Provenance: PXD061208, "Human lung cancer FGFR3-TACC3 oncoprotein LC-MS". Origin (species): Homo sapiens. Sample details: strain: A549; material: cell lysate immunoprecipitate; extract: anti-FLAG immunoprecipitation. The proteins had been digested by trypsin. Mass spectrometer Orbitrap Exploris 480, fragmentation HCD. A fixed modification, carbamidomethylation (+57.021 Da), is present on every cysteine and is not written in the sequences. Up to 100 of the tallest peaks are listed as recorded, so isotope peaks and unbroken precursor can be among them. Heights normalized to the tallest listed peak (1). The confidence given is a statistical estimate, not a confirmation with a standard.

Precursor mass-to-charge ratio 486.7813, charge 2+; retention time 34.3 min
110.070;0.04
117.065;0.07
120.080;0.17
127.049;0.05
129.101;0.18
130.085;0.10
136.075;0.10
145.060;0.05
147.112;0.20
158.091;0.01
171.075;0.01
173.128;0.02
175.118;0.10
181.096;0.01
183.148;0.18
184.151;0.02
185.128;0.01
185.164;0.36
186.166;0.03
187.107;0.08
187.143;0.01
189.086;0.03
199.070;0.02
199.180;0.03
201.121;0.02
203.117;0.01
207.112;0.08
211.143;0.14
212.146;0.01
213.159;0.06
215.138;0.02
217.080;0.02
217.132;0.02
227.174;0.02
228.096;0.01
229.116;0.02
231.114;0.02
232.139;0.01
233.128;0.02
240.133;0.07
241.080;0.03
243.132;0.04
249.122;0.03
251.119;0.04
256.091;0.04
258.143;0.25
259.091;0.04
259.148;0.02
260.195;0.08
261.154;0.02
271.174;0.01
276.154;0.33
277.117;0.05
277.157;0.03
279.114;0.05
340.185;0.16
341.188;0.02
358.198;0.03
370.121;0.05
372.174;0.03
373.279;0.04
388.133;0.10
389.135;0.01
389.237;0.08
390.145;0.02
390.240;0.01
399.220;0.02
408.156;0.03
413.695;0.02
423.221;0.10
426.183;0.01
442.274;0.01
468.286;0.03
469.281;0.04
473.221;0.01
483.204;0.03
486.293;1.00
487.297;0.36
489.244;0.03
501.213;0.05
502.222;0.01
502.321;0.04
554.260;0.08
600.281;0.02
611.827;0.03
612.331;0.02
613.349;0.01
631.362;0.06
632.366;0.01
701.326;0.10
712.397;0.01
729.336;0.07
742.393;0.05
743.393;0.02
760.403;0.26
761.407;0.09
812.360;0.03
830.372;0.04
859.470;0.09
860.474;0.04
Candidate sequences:
1. LVEEELLK, probability 0.99
Modified residues: none; Chemical formula: C44H77N9O15; Matched intensity: 29%; Bond coverage: 7 of 7; Protein match: HIRA-interacting protein 3 (HIRIP3, Q9BW71); Residues: 53-60; Taxon: Homo sapiens; Neutral mass: 971.548 Da; Order not shown by the fragments: none
Assignments:
- y1-H2O, 129.101
- y1-NH3, 130.085
- y1, 147.112
- a2, 185.164
- a2 13C, 186.166
- b2, 213.159
- y2, 260.195
- int. EEE-H2O, 370.121
- int. EEL, 372.174
- y3, 373.279
- int. EEE, 388.133
- int. EEE 13C, 389.135
- int. EEEL, 501.213
- y4, 502.321
- b5, 600.281
- y5-H2O, 613.349
- y5, 631.362
- y5 13C, 632.366
- y6-H2O, 742.393
- y6-H2O 13C, 743.393
- y6, 760.403
- y6 13C, 761.407
- y7, 859.470
- y7 13C, 860.474
Likely co-fragmented peptide: GSEFMFEK, charge 2, m/z 487.72; its peaks: b2 145.060, y2 276.154, y3 423.221, y4 554.260, y5 701.326, y6 830.372